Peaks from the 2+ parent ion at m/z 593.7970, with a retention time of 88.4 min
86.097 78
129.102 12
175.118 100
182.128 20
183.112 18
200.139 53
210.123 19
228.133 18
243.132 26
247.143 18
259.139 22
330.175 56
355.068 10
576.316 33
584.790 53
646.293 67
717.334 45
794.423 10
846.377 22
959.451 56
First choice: QVLEAPQMDR
Match probability: 0.99
Modifications: none
Formula: C49H83N15O17S
Theoretical neutral mass: 1185.5812 Da
Precursor error: -1.5 ppm
Matched intensity: 73%
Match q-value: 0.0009
From protein: Thiamine triphosphatase (ygiF, Q88CJ4)
Location: 403-412
Marked peaks: {"y1": 175.12, "y5": 646.29, "y6": 717.33, "y7": 846.38, "y8": 959.45, "b2": 228.13, "b2-H2O": 210.12, "a2": 200.14, "parent-H2O^2": 584.79, "int(LE)": 243.13, "imm L/I": 86.10}

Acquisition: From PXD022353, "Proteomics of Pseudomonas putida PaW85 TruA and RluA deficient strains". Taxonomy: Pseudomonas putida KT2440. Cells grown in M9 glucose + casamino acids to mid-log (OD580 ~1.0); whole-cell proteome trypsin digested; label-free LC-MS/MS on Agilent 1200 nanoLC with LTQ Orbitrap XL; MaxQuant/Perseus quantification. Digestion of the proteins employed trypsin. Spectra were acquired on LTQ Orbitrap XL.